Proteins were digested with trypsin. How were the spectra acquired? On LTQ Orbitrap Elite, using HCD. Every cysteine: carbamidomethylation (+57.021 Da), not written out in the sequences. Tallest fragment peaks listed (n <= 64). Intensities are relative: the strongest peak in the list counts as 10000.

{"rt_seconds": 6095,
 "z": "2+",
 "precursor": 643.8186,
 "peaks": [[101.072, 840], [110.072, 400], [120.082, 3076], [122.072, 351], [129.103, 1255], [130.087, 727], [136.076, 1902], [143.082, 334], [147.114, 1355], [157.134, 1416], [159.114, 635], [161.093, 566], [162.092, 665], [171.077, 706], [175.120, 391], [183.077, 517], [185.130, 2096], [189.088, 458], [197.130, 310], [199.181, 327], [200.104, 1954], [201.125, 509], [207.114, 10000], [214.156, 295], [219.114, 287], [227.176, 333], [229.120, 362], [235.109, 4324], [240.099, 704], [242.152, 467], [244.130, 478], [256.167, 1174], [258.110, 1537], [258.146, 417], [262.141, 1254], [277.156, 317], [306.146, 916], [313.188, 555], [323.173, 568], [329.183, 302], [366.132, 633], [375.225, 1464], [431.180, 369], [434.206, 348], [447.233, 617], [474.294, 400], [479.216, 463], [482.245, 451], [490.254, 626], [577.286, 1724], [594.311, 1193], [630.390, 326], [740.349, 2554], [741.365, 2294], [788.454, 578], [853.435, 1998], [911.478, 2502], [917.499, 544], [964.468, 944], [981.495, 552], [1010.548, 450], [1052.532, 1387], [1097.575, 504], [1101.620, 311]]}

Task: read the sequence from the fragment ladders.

Precursor record: m/z 643.8186 | charge 2+ | neutral mass 1285.623 Da.

y-ion ladder, read starting at the C-terminus, from H2O plus a proton (19.018):
y1 147.114: +128.096 = K
y2 262.141: +115.027 = D
y3 375.225: +113.084 = L/I
y4 490.254: +115.029 = D
y5 577.286: +87.032 = S
y6 740.349: +163.063 = Y
y7 853.435: +113.086 = L/I
y8 981.495: +128.060 = Q
y9 1052.532: +71.037 = A
From the last y ion up to MH+: 234.10 = a gap that may be A + Y, or F + S, or H + P (this step gives no order)

b series from the N-terminal end, starting value H+ (1.007):
b2 235.109: +234.102 = a gap that may be A + Y, or F + S, or H + P (this step gives no order)
b3 306.146: +71.037 = A
b4 434.206: +128.060 = Q

That gives {234.102}AQLYSDLDK; these steps do not settle the rest. Each L may be isoleucine.

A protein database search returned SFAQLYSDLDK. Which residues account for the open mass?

234.102: SF, 234.100 by calculation
Whole peptide: calculated 1285.619 Da, measured 1285.623.

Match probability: 0.99
Explained peaks:
a2 207.114
b2 235.109
imm F 120.082
y6 740.349
y7 853.435
internal AQ 200.104
imm Y 136.076
y5 577.286
y3 375.225
y9 1052.532
y1 147.114
y1-H2O 129.103
y2 262.141
y8-NH3 964.468
b3 306.146
imm Q 101.072
y1-NH3 130.087
internal YSD 366.132
y4 490.254
internal AQL 313.188
y8 981.495
internal DL-CO 201.125
y2-H2O 244.130
internal QL 242.152
internal LYSD 479.216
y8-H2O++ 482.245
internal SDLD 431.180
internal DL 229.120
b4 434.206
internal LY 277.156
internal QL-CO 214.156
internal FA 219.114
Apparently also in the isolation window: TSSVGLFFGAGSR, 2+, precursor 643.33. Ions: y1 175.120, b2 189.088, y5 447.233, y9 911.478, y10 1010.548, y11 1097.575